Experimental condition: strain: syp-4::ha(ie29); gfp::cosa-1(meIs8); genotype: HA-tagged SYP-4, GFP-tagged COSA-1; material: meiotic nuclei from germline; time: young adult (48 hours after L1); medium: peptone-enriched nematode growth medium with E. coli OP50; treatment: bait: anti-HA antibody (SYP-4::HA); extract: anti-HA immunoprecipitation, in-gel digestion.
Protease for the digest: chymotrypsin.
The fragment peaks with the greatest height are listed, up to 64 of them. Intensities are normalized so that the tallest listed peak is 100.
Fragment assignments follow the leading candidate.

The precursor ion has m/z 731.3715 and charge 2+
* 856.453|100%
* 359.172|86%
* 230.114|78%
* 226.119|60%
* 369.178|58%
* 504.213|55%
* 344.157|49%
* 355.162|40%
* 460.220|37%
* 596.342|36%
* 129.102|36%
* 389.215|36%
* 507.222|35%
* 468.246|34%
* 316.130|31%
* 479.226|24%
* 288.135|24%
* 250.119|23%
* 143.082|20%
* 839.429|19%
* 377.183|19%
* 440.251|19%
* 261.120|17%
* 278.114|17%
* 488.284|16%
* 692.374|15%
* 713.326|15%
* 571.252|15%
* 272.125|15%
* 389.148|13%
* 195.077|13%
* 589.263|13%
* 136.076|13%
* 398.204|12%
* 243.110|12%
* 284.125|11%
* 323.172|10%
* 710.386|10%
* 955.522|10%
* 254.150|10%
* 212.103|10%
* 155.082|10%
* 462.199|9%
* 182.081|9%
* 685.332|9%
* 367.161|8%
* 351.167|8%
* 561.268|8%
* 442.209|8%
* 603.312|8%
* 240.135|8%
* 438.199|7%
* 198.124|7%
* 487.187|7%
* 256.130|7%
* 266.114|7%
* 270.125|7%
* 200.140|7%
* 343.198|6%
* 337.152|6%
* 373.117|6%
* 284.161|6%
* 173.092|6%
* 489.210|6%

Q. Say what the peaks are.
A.
136.076	immonium Y
212.103	b2-H2O
230.114	b2
243.110	y2-H2O
254.150	VPG internal
261.120	y2
272.125	GVD internal
343.198	DVK internal
344.157	b3
369.178	PGVD internal
377.183	NYV internal
389.215	y3
468.246	PGVDV internal
479.226	a4
488.284	y4
489.210	b4-H2O
507.222	b4
589.263	b5-NH3
596.342	PGVDVK internal
603.312	y5
685.332	b6-H2O
839.429	y8-NH3
856.453	y8
955.522	y9

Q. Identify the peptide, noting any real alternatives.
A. TQNYVPGVDVKNQ
Conf.: confident
Close rivals: none close

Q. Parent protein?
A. Large ribosomal subunit protein mL50 (mrpl-50, Q22623), residues 89 to 101.

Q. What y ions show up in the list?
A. y2, y3, y4, y5, y8 and y9.

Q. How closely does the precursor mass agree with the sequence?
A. The deviation from the calculated m/z of 731.3703 is +1.7 ppm.

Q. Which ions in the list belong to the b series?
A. b2, b3 and b4.